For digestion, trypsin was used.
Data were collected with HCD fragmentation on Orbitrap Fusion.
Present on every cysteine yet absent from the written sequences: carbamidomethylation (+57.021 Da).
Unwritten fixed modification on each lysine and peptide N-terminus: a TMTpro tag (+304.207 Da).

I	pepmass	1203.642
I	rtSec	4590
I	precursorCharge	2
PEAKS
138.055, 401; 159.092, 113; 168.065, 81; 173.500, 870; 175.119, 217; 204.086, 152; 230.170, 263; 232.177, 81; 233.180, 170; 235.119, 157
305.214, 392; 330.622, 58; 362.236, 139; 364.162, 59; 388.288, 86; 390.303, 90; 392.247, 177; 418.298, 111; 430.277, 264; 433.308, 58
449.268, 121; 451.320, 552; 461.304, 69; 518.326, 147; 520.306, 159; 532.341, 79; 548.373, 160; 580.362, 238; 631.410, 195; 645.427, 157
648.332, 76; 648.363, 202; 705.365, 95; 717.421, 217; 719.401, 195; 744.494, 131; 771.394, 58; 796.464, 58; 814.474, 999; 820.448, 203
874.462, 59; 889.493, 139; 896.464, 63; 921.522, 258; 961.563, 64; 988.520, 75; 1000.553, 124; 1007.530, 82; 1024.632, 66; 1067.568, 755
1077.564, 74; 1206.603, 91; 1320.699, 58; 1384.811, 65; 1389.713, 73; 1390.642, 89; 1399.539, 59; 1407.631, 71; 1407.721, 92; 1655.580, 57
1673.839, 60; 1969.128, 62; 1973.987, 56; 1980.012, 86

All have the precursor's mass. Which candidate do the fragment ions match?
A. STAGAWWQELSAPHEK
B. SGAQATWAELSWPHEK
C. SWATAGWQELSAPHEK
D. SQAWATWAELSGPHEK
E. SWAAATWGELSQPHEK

SGAQATWAELSWPHEK, choice B. Match counts for b and y ions: 5 for A, 13 for B, 5 for C, 7 for D and 5 for E.

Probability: 0.99
Identified fragments:
| m/z | ion |
|---|---|
| 451.32 | y1 +K |
| 580.36 | y2 +E |
| 717.42 | y3 +H |
| 814.47 | y4 +P |
| 1000.55 | y5 +W |
| 392.25 | b1 +S |
| 449.27 | b2 +G |
| 520.31 | b3 +A |
| 648.36 | b4 +Q |
| 719.40 | b5 +A |
| 820.45 | b6 +T |
| 1077.56 | b8 +WA |
| 1206.60 | b9 +E |
| 433.31 | y1-H2O |
| 796.46 | y4-H2O |
| 988.52 | b7-H2O |
| 364.16 | internal PHE |
| 159.09 | imm W |
| 305.21 | whole tag |